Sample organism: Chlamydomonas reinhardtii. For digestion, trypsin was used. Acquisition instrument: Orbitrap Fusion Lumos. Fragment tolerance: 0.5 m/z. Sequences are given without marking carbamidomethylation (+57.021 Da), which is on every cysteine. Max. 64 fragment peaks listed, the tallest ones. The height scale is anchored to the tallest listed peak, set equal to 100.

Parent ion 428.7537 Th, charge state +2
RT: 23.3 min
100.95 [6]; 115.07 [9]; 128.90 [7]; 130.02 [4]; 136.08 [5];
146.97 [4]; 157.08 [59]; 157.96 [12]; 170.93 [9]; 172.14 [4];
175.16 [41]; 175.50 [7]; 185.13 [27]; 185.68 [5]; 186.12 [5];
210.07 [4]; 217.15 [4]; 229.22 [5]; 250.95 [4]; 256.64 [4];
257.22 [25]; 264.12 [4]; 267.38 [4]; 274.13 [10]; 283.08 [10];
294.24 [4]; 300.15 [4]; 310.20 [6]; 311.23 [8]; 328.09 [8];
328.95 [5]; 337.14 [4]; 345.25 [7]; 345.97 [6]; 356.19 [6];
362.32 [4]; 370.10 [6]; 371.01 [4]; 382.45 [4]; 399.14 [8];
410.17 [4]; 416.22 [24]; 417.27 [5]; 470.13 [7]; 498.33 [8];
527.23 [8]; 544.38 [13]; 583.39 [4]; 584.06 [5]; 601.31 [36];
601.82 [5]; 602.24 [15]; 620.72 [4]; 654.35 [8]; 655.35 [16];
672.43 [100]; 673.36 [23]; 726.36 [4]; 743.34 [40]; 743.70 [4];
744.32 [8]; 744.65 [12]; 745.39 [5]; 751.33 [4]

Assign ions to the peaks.
175.16 y1, 274.13 y2, 345.25 y3, 416.22 y4, 544.38 y5, 601.31 y6, 672.43 y7, 743.34 y8, 185.13 b2, 257.22 y2-NH3, 399.14 y4-NH3, 655.35 y7-NH3, 726.36 y8-NH3, 157.08 a2, 417.27 y4 iso1, 673.36 y7 iso1

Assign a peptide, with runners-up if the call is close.
1) LAAGQAAVR - 99%

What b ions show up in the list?
b2.

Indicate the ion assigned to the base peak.
What appears at m/z 672.43 is y7, namely the last 7 residues (AGQAAVR), charge 1+.